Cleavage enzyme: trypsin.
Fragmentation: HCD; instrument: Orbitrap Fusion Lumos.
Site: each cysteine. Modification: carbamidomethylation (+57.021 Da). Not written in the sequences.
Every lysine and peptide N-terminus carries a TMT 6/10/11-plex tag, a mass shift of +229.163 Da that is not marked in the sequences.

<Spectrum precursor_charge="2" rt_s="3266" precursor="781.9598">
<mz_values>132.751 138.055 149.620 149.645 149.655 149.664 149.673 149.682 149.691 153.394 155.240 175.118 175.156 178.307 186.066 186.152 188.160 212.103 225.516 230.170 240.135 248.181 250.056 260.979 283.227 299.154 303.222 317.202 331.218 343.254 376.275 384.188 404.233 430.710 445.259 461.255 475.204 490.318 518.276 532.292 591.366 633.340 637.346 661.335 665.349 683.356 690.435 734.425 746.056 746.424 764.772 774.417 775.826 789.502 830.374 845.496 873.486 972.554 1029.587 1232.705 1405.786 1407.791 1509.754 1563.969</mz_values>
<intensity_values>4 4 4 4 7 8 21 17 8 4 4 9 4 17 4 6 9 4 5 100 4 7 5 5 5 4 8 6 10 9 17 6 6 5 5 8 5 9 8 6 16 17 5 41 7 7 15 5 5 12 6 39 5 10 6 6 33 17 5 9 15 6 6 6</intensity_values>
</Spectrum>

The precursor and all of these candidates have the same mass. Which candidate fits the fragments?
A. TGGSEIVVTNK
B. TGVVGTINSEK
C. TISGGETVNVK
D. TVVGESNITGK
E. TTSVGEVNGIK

Answer: A
Compare the matched b and y ions: 13 for A, 3 for B, 5 for C, 4 for D and 3 for E.

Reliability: very strong
Peak identities:
m/z 230.170: tag ion
m/z 303.222: a1
m/z 331.218: b1
m/z 376.275: y1
m/z 445.259: b3
m/z 490.318: y2
m/z 532.292: b4
m/z 591.366: y3
m/z 633.340: a5
m/z 661.335: b5
m/z 690.435: y4
m/z 746.424: a6
m/z 774.417: b6
m/z 789.502: y5
m/z 845.496: a7
m/z 873.486: b7
m/z 972.554: b8
m/z 1232.705: y10